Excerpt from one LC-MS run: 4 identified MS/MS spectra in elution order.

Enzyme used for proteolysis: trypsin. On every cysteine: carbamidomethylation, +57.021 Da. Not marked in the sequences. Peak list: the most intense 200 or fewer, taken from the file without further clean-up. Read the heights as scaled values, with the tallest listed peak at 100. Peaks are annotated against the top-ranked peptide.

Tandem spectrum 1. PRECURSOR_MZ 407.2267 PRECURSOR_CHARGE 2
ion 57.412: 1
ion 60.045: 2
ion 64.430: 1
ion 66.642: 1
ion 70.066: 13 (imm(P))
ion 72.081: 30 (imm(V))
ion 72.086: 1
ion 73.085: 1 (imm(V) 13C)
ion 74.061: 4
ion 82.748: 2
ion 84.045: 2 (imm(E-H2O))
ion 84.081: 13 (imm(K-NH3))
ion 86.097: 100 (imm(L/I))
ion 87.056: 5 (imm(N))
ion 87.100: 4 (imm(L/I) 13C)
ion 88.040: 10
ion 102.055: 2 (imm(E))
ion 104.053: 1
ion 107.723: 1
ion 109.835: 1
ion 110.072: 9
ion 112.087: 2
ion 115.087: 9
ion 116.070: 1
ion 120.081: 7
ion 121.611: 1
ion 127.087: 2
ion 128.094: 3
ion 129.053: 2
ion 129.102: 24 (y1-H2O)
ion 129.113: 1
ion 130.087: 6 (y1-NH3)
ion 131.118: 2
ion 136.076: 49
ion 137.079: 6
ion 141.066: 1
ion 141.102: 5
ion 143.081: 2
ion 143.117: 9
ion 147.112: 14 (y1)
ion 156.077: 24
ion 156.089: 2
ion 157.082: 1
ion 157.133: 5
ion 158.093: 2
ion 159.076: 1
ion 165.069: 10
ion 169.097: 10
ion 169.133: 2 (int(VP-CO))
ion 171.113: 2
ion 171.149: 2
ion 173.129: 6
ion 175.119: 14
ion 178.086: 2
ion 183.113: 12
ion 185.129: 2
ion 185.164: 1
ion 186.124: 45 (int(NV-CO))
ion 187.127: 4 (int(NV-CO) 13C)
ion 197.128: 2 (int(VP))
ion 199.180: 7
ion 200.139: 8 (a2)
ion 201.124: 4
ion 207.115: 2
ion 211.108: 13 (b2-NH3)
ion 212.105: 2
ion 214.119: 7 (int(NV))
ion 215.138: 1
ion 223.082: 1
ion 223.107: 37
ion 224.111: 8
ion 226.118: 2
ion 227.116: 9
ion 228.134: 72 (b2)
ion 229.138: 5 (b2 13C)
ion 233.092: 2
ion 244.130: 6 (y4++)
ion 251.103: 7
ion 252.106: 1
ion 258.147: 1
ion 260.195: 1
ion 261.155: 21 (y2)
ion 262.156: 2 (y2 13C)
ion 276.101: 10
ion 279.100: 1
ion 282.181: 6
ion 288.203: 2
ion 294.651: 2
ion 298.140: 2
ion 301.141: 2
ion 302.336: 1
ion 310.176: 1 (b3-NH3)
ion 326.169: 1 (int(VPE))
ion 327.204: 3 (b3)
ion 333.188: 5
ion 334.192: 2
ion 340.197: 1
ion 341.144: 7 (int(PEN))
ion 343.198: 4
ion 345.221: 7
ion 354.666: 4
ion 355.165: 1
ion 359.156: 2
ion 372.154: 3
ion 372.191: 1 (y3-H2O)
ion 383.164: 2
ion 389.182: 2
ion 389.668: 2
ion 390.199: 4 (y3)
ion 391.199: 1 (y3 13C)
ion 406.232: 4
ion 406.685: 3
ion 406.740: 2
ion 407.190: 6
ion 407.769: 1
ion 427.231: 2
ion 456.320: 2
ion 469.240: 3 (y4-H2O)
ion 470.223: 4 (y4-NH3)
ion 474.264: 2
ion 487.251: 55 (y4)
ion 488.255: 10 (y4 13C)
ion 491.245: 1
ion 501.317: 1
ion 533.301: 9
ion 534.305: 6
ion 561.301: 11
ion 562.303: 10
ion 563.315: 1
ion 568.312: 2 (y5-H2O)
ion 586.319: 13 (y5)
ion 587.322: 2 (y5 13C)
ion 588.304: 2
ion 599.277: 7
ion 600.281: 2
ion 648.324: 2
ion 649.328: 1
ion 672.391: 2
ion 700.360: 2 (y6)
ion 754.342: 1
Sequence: LNVPENK
Certainty: 99%
Formula: C35H60N10O12

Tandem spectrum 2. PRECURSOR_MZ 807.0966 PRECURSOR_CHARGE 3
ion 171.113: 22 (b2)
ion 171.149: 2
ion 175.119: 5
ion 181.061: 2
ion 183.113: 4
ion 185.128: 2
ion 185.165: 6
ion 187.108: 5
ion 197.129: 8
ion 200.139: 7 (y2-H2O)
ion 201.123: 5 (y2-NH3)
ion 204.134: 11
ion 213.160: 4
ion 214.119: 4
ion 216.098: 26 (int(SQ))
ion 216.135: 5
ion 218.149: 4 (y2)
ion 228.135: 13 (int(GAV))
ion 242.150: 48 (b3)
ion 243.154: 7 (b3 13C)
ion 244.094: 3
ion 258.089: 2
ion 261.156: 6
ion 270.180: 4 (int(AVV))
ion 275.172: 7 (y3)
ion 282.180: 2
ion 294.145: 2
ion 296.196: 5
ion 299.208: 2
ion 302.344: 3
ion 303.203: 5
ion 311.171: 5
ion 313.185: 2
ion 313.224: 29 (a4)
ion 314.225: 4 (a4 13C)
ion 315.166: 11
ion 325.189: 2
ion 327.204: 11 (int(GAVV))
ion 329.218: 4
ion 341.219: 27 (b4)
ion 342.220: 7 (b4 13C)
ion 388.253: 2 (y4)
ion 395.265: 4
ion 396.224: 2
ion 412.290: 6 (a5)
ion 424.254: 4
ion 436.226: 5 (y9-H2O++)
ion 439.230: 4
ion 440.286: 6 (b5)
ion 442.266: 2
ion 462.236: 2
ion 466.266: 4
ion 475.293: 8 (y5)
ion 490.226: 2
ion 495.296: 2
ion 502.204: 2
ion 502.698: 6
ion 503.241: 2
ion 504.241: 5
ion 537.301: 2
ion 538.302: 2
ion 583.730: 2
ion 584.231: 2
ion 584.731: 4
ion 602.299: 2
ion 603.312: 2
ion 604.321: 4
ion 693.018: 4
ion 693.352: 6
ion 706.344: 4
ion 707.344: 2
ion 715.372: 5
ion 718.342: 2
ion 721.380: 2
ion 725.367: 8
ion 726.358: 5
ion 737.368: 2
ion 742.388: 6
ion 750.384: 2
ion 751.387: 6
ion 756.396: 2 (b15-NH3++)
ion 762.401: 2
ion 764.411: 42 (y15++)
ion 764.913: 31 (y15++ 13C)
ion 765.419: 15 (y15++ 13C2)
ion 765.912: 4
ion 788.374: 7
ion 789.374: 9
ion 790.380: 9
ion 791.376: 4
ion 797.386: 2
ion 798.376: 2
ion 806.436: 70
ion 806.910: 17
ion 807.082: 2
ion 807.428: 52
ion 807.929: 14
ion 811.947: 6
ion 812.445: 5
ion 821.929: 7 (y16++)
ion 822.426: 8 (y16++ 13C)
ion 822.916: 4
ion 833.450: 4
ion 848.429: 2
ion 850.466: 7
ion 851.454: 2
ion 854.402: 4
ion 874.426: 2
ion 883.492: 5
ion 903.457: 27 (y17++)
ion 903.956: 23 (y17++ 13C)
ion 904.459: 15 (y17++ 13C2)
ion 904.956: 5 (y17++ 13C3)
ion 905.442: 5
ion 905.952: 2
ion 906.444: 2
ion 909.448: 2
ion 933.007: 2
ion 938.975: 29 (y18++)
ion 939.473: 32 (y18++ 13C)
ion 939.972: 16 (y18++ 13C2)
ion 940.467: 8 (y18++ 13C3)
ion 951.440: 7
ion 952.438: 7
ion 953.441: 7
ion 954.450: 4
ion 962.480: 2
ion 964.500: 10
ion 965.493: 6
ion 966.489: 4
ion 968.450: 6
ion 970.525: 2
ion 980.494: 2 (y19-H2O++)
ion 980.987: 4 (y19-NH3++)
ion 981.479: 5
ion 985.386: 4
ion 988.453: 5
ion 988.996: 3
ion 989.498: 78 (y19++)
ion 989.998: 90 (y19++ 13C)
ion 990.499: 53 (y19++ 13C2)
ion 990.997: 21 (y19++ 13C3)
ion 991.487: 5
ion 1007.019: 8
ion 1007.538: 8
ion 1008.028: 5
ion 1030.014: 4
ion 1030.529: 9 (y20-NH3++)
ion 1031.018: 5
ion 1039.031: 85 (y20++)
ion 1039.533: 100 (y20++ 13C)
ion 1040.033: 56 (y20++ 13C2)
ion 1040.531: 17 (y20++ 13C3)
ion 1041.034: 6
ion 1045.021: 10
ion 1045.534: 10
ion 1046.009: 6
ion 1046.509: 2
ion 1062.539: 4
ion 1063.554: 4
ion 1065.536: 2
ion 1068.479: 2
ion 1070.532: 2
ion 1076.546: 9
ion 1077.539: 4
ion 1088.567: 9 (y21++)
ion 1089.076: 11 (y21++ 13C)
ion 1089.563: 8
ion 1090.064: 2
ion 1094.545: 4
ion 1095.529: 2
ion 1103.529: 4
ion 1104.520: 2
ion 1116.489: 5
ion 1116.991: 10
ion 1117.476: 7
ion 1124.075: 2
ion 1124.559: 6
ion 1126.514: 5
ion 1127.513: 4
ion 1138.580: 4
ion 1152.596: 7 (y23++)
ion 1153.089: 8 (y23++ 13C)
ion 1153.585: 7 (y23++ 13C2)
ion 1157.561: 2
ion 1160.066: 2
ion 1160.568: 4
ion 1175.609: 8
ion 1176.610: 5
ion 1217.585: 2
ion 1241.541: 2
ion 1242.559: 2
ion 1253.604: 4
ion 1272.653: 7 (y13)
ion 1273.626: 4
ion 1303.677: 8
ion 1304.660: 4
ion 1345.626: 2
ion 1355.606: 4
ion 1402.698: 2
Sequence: LGAVVTAYDVRPASQGEVESLGAK via the M+2 peak
Certainty: 99%
Formula: C105H173N29O36

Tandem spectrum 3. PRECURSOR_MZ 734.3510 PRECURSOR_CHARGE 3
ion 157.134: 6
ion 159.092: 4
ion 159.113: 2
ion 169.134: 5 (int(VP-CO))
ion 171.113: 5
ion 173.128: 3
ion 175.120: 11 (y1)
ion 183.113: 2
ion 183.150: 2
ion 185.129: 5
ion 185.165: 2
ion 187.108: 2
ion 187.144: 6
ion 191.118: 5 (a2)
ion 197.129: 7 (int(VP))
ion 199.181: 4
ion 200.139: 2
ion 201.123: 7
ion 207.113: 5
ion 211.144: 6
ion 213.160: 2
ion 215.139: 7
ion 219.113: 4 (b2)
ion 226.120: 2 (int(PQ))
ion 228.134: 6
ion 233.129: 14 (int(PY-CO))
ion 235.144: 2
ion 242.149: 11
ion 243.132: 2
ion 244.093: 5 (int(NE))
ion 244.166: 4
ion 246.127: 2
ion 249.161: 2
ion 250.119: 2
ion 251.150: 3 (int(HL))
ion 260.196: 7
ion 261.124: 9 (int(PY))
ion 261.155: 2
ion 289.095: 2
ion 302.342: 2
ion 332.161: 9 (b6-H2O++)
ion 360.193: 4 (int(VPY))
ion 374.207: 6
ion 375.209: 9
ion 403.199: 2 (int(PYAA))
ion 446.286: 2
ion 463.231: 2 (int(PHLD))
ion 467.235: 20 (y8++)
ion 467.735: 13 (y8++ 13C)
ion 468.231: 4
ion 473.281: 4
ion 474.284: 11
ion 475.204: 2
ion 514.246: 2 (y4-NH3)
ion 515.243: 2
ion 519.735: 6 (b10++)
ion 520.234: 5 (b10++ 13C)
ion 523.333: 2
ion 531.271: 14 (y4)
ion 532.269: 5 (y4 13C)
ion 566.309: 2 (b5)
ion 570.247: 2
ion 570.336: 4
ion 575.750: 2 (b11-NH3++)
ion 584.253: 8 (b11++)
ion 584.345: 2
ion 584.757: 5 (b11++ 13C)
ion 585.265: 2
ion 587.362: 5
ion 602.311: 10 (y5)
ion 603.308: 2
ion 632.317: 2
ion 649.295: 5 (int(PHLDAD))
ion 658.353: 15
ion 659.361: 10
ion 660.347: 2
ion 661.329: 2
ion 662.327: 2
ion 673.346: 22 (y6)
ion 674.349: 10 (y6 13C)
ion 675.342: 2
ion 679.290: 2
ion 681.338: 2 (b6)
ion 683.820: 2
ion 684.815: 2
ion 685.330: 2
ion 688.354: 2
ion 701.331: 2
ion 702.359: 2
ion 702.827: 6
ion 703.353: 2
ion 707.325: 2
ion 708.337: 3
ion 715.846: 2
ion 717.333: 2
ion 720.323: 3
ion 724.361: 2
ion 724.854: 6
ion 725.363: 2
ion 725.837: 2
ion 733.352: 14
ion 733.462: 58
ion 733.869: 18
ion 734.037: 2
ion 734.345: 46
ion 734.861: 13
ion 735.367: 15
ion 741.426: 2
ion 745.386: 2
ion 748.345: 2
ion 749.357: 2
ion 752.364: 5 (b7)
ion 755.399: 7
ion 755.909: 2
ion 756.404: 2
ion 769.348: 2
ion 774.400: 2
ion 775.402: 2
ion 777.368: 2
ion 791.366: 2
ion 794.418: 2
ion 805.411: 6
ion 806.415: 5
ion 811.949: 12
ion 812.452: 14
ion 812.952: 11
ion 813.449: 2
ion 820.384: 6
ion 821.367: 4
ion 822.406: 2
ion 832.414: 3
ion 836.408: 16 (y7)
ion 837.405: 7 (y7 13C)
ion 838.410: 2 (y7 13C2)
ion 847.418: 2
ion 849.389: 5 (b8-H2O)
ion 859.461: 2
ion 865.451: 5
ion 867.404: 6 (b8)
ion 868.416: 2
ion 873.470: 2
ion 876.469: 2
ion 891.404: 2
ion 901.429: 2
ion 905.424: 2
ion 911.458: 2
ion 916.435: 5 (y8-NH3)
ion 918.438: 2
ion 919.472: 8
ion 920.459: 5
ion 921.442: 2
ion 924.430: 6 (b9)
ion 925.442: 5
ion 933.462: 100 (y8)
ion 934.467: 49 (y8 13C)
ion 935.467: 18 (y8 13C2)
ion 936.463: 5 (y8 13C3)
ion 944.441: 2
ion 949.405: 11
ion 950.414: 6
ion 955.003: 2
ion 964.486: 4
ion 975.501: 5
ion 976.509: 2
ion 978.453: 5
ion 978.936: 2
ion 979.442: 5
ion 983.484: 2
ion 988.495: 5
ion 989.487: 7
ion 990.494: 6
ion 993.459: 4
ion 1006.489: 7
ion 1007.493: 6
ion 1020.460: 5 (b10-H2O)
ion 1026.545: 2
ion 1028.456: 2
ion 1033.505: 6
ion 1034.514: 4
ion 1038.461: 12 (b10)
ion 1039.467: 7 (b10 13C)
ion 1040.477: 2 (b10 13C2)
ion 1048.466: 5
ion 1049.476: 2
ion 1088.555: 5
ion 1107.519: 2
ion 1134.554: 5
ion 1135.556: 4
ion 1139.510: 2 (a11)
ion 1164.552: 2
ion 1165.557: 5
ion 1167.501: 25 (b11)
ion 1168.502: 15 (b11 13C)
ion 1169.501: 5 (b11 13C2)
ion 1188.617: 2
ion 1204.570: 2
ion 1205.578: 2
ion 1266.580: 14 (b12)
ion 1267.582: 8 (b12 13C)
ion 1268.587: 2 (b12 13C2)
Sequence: FAPHLDADGNEVPYAAPQMR via the M+2 peak
Certainty: 99%
Formula: C97H143N27O30S

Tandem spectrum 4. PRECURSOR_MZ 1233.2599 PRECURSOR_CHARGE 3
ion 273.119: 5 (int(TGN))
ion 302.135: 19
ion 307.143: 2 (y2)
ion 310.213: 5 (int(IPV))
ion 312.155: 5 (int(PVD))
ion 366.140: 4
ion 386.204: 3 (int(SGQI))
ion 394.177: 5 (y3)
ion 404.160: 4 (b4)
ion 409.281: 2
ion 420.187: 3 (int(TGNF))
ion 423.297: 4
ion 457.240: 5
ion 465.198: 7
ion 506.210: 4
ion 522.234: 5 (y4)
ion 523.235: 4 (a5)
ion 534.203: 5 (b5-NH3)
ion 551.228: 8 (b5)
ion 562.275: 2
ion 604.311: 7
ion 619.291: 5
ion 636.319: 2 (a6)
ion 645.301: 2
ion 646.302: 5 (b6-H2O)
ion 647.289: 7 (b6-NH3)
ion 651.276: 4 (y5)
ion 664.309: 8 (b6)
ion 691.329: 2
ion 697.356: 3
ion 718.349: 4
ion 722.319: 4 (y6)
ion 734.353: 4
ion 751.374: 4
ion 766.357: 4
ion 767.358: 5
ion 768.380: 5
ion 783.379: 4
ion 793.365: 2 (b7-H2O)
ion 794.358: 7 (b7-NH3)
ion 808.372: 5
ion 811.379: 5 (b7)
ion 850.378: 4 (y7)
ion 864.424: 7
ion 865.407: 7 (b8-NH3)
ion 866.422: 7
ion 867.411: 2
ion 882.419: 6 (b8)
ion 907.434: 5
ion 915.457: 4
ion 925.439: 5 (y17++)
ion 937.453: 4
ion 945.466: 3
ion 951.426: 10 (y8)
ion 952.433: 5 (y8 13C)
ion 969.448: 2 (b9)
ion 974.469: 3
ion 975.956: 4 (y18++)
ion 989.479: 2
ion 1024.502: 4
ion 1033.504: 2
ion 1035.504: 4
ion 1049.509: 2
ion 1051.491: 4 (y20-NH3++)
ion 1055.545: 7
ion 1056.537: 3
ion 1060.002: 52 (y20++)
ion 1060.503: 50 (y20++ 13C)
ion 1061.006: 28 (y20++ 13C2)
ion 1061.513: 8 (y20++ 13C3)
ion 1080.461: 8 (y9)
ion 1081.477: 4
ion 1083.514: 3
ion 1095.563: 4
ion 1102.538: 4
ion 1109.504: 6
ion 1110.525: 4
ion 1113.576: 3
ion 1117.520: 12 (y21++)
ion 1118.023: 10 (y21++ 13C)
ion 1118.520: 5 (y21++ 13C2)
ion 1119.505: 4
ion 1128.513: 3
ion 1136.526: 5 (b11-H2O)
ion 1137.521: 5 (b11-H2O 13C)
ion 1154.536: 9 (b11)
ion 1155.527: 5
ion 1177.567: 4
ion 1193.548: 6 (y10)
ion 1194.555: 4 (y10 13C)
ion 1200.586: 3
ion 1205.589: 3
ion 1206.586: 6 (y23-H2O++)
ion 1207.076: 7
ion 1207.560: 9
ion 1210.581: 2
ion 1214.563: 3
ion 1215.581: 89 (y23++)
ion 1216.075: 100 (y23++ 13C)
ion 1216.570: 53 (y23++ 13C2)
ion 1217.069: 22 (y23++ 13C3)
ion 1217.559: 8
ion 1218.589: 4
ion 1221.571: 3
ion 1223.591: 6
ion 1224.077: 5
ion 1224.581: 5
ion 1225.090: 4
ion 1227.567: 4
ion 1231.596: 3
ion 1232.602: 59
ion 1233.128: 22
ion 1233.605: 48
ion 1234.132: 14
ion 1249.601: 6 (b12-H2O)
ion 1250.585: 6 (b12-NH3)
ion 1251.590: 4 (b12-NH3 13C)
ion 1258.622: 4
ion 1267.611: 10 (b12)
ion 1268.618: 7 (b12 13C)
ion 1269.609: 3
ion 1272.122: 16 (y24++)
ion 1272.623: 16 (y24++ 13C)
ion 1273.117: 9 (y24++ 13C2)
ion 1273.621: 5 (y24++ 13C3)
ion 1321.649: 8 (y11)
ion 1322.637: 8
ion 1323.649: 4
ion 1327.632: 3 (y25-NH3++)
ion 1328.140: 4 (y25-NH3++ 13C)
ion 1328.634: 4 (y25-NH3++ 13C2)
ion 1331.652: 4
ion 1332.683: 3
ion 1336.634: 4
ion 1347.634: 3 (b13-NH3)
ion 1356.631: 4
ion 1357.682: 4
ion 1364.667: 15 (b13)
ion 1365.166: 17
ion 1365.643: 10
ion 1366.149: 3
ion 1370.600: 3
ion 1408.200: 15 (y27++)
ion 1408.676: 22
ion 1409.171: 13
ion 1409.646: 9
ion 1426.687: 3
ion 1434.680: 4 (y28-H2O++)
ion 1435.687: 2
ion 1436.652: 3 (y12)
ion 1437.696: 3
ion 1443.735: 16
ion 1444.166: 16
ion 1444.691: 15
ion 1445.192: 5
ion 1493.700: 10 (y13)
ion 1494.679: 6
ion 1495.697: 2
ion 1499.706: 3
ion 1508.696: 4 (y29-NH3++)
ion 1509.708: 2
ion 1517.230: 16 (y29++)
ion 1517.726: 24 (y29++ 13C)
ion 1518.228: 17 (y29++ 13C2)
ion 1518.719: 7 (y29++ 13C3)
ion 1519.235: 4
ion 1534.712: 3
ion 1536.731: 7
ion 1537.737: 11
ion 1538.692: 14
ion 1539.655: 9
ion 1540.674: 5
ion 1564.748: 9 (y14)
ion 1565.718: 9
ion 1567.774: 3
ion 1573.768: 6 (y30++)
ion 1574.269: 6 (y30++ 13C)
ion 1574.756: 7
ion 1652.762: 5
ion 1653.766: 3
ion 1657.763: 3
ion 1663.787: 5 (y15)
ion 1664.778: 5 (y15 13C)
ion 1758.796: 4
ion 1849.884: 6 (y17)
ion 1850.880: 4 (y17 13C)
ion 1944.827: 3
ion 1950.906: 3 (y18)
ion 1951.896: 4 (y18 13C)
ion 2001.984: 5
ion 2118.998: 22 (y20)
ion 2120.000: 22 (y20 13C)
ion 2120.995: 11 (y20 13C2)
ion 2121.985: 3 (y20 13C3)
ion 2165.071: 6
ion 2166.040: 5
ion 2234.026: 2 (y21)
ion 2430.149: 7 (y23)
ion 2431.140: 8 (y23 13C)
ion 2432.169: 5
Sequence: MTGNFLFASGQIPVDPATGEVAGDKIETQAEQSCK via the M+1 peak
Certainty: 99%
Formula: C158H250N42O56S2